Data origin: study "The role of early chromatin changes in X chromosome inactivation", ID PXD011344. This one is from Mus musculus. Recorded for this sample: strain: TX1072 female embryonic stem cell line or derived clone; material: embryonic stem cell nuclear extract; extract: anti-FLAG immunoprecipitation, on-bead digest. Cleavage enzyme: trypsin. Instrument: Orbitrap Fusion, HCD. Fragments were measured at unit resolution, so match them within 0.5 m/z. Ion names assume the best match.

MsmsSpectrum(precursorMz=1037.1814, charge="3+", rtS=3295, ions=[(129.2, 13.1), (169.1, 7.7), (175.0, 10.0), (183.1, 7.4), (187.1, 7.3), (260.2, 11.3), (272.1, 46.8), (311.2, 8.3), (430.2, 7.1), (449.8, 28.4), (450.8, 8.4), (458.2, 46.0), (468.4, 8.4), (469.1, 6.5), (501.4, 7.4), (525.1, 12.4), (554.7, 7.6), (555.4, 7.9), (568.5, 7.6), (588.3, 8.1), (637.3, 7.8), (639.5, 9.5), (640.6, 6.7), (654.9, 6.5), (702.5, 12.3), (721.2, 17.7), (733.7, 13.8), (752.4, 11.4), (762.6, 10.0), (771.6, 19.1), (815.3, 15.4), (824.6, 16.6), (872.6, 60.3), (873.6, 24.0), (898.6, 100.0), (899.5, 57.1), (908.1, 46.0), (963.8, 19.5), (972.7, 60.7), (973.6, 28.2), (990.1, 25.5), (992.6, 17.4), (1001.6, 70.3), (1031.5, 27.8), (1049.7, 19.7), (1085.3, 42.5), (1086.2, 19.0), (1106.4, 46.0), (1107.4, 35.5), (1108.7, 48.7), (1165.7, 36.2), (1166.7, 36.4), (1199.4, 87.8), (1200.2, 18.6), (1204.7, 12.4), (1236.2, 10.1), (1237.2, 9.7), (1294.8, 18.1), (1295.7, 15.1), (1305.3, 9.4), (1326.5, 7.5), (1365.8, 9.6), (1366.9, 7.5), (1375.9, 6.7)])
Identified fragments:
* 129.2 = y1-H2O+
* 260.2 = y2+
* 430.2 = y4+
* 449.8 = y9++
* 501.4 = y5+
* 588.3 = y6+
* 637.3 = b5+
* 702.5 = y7+
* 752.4 = b6+
* 815.3 = b15++
* 872.6 = b16++
* 898.6 = y9+
* 899.5 = y9+ M+1
* 972.7 = b18++
* 992.6 = b19-H2O++
* 1001.6 = b19++
* 1049.7 = b9+
* 1106.4 = b21++
* 1108.7 = y11+
* 1165.7 = y12+
* 1204.7 = b23++
* 1294.8 = y13+
* 1295.7 = y13+ M+1
* 1305.3 = b25++
* 1326.5 = b12+
* 1365.8 = y14+
* 1366.9 = y14+ M+1
Putative peptide: HRTLEN(+0.98)SPISSCDTSDAEGPLPVNSAAVLK (70%); else HRTLENSPISSCDTSDAEGPLPVNSAAVLK isolated at M+1 (10%)
The extra dalton could be deamidation or an isotope peak.
Precursor neutral mass: 3108.522 Da